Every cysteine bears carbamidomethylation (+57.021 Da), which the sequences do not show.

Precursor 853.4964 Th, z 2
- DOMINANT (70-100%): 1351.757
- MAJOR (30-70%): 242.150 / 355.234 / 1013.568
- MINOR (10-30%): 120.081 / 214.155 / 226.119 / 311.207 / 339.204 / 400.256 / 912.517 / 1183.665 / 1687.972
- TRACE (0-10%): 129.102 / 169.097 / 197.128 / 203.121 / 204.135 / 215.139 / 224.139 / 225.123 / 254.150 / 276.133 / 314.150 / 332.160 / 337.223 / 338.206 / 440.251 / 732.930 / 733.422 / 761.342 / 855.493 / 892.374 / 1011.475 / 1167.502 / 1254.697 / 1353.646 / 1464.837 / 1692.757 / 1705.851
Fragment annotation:
y1-H2O	129.10
internal-PA	169.10
internal-IT-H2O	197.13
a2	214.16
internal-IT	215.14
b2-H2O	224.14
b2-NH3	225.12
internal-PAG	226.12
b2	242.15
b3-H2O	337.22
b3-NH3	338.21
internal-LPAG	339.20
b3	355.23
internal-PAGIT	440.25
y15^2	732.93
y8	855.49
y9	912.52
y10	1013.57
y12	1183.67
y13	1254.70
y14	1351.76
y15	1464.84
Candidates:
1. QLLPAGITGPALNEALK, 90%
Modified residues: none
Precursor mass error: +0.5 ppm
Explained intensity: 72%
Cleavages seen: 7 of 16
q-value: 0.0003
Source protein: Uncharacterized protein (NEMVEDRAFT_v1g247432, A7SU74)
Taxon: Nematostella vectensis
Measured neutral mass: 1704.978 Da

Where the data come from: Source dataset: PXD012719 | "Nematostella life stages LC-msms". The sample comes from Nematostella vectensis. Proteins were cut into peptides with trypsin. For these measurements the instrument was Q Exactive. The software merged each recognised isotope cluster into one peak at charge 1.